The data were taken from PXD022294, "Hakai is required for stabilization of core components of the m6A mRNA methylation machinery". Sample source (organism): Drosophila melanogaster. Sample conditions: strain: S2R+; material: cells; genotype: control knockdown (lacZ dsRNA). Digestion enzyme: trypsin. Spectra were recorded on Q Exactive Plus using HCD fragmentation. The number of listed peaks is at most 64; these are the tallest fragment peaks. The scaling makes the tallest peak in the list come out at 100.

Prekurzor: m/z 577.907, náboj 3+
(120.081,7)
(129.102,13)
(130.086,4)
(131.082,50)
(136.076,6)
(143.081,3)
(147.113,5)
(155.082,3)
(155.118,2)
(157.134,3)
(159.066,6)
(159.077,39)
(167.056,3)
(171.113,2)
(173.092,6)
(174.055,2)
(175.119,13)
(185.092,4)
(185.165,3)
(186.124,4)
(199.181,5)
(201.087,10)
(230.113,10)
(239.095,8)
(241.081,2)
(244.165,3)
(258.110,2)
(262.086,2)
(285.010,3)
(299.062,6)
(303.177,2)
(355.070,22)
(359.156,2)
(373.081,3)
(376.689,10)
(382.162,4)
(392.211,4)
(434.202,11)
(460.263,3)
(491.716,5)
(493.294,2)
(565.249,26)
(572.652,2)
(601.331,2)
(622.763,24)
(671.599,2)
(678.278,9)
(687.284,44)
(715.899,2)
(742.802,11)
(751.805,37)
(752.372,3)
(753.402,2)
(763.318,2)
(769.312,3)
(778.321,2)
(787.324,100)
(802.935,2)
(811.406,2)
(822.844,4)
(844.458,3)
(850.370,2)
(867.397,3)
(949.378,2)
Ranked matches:
* SAAEEDFDDYERER, 99%
Modified residues: none; Share of listed intensity explained: 75%; Bonds covered: 11 of 13; From protein: Secretory 16, isoform I (Sec16, X2JEM2); Protein positions: 870-883; Residues whose order the peaks leave open: Y10-E11, R12-E13
Fragment ions:
(120.081,7) immonium F
(129.102,13) ?
(130.086,4) ?
(131.082,50) a2
(136.076,6) immonium Y
(143.081,3) internal-AA
(147.113,5) ?
(155.082,3) ?
(155.118,2) ?
(157.134,3) ?
(159.066,6) ?
(159.077,39) b2
(167.056,3) ?
(171.113,2) ?
(173.092,6) internal-AE-CO
(174.055,2) ?
(175.119,13) y1
(185.092,4) ?
(185.165,3) ?
(186.124,4) ?
(199.181,5) ?
(201.087,10) internal-AE
(230.113,10) b3
(239.095,8) ?
(241.081,2) ?
(244.165,3) ?
(258.110,2) ?
(262.086,2) ?
(285.010,3) ?
(299.062,6) ?
(303.177,2) ?
(355.070,22) ?
(359.156,2) b4
(373.081,3) ?
(376.689,10) y5 2+
(382.162,4) ?
(392.211,4) ?
(434.202,11) y6 2+
(460.263,3) y3
(491.716,5) y7 2+
(493.294,2) ?
(565.249,26) y8 2+
(572.652,2) ?
(601.331,2) ?
(622.763,24) y9 2+
(671.599,2) ?
(678.278,9) y10-H2O 2+
(687.284,44) y10 2+
(715.899,2) ?
(742.802,11) y11-H2O 2+
(751.805,37) y11 2+
(752.372,3) y5
(753.402,2) ?
(763.318,2) ?
(769.312,3) ?
(778.321,2) y12-H2O 2+
(787.324,100) y12 2+
(802.935,2) ?
(811.406,2) ?
(822.844,4) y13 2+
(844.458,3) ?
(850.370,2) y6-NH3
(867.397,3) y6
(949.378,2) ?